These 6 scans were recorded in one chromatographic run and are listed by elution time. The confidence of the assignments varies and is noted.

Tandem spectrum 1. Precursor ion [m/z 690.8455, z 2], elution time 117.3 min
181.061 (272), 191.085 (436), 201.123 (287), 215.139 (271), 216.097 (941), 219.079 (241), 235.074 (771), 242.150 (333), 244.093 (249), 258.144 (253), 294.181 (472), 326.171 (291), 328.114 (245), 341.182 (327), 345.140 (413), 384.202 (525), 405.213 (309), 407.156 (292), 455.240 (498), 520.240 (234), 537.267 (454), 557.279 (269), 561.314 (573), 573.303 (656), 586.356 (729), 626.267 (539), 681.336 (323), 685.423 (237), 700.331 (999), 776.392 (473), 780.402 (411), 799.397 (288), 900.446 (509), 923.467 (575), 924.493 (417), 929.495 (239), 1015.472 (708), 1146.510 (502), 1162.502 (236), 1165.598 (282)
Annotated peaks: 776.392 y6; 923.467 y7; 216.097 b2; 345.140 b3; 258.144 y2-H2O; 573.303 y4-H2O; 328.114 b3-NH3
Leading candidate: SQELFNAW(+15.99)IEK 35%; other 65%
Measured neutral mass: 1379.676 Da

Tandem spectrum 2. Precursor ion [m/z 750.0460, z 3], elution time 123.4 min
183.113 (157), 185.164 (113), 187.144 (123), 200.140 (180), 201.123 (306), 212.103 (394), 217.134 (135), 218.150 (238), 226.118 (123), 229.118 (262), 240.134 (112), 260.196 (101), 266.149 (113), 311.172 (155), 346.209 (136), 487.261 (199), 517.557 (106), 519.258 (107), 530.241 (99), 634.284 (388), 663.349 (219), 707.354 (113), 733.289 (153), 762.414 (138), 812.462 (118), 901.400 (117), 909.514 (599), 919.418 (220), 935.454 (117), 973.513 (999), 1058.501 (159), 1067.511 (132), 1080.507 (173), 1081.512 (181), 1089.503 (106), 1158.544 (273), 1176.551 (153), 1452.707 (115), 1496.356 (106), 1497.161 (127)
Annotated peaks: 346.209 y3; 663.349 y6; 762.414 y7; 973.513 y9; 487.261 y9^2; 707.354 y21^3; 519.258 b5; 634.284 b6; 919.418 b9; 1176.551 b12; 812.462 y8-CH4SO; 909.514 y9-CH4SO; 226.118 b2-H2O; 901.400 b9-H2O; 1158.544 b12-H2O; 212.103 PN internal; 311.172 VPN internal
Leading candidate: KN(+0.98)GAFDPSTIGSVPNVGLM(+15.99)AQK 75%; other 25%
Measured neutral mass: 2247.116 Da

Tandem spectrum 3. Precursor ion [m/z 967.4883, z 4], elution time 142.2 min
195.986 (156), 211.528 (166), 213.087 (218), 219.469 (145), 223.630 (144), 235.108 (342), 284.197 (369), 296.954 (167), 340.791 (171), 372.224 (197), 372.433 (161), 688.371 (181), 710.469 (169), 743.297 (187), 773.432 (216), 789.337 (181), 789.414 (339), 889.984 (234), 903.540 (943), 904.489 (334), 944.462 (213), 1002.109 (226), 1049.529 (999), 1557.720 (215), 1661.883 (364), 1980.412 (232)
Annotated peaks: 688.371 y6; 789.414 y7; 1049.529 y9; 284.197 b3; 1661.883 b15
Leading candidate: AVILSEDNVIHGYHLPPSLQTAESSGTPYTGDLQQK isolated at M+1 60%; other 40%
Measured neutral mass: 3865.924 Da (M+1 peak)

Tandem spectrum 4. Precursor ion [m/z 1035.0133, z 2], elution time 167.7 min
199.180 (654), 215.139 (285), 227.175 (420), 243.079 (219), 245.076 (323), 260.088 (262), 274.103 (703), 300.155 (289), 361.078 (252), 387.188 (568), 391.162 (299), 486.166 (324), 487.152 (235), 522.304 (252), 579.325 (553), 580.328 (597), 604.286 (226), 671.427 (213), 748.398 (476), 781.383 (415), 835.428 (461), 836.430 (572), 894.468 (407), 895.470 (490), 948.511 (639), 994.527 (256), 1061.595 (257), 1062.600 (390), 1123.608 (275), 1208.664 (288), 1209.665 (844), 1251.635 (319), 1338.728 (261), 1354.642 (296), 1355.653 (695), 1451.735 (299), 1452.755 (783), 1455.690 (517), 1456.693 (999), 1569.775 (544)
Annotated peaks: 522.304 y4; 748.398 y6; 835.428 y7; 948.511 y8; 1061.595 y9; 1208.664 y10; 1451.735 y12; 243.079 b2-NH3; 486.166 b4-H2O; 487.152 b4-NH3; 391.162 NEF internal; 836.430 y7 iso1; 1062.600 y9 iso1; 1209.665 y10 iso1
Leading candidate: QMEDINEFILSPEVTFR isolated at M+1 85%; other 15%
Matched intensity: 32%; Protein: arsenite-transporting ATPase (CT0348, Q8KFH8); Protein's organism: Chlorobaculum tepidum; Measured neutral mass: 2068.012 Da (M+1 peak); Residues whose order the peaks leave open: Q1-I5, N6-E7, P12-E13, V14-R17

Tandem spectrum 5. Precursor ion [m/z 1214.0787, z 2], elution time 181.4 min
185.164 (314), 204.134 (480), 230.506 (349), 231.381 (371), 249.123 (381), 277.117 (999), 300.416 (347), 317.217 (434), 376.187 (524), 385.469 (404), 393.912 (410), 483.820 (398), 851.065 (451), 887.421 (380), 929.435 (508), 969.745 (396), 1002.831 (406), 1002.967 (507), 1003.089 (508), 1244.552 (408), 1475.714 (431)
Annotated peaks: 204.134 y2; 317.217 y3; 277.117 b2; 376.187 b3; 1244.552 b10; 249.123 a2
Leading candidate: FEVMVEGHWETVGM(+15.99)LFDSLGK 45%; other 55%
Measured neutral mass: 2426.143 Da

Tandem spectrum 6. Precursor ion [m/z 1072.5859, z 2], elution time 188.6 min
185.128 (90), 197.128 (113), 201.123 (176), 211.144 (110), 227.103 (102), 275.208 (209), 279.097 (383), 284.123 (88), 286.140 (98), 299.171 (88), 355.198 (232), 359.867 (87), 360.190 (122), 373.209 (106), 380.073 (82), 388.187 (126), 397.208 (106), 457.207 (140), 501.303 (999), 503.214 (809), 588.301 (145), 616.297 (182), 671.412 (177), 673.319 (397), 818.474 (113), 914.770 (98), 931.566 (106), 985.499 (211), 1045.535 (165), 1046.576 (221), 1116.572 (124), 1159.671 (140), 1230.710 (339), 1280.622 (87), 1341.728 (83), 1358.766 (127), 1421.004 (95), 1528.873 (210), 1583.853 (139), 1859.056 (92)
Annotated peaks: 275.208 y2; 501.303 y4; 671.412 y6; 818.474 y7; 931.566 y8; 1159.671 y10; 1230.710 y11; 1358.766 y12; 1528.873 y14; 388.187 b3; 503.214 b4; 616.297 b5; 673.319 b6; 985.499 b9; 197.128 a2; 360.190 a3; 588.301 a5; 185.128 AI internal; 211.144 IP internal; 227.103 PE internal; 279.097 YD internal; 286.140 DLG internal; 299.171 GIQ internal; 355.198 PEK internal; 397.208 GIPE internal
Leading candidate: (-18.01)-ELYDLGIQAIDLFGIPEKK 75%; other 25%
Measured neutral mass: 2143.157 Da

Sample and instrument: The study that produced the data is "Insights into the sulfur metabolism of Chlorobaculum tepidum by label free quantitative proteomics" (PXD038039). Biological source: Chlorobaculum tepidum TLS. The sample: material: whole cell lysate; time: 20 hours post incubation. Cleavage enzyme: trypsin. Which fragmentation method? HCD.